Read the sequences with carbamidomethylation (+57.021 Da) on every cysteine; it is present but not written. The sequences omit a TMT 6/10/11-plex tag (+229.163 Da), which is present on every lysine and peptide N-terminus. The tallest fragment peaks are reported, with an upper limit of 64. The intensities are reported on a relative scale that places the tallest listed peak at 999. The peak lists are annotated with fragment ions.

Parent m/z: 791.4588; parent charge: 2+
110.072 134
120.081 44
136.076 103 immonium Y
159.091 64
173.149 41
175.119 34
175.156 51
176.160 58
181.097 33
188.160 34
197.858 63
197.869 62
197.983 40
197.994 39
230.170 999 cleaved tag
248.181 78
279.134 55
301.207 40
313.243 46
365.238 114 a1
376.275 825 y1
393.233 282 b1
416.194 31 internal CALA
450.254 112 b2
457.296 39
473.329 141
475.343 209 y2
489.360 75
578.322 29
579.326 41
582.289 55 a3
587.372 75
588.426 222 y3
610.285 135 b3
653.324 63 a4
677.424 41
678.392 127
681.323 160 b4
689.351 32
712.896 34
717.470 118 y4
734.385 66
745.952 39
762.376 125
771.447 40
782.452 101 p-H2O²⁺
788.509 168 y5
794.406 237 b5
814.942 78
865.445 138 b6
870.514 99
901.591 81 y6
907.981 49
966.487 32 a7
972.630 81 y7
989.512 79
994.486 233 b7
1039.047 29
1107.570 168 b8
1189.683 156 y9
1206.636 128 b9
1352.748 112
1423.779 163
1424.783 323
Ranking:
1. YGCALAELVK (confidence 0.99)
Calculated mass: 1580.9002 Da
Explained intensity: 64%
Protein's organism: Oceanidesulfovibrio marinus

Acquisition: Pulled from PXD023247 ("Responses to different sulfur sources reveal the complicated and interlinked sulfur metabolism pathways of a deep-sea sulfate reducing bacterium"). The sample is from Oceanidesulfovibrio marinus. Recorded for this sample: run type: fraction series; strain: CS1; material: cells. Peptides were generated by digestion with trypsin. Spectra were acquired by HCD fragmentation; the instrument was Q Exactive Plus.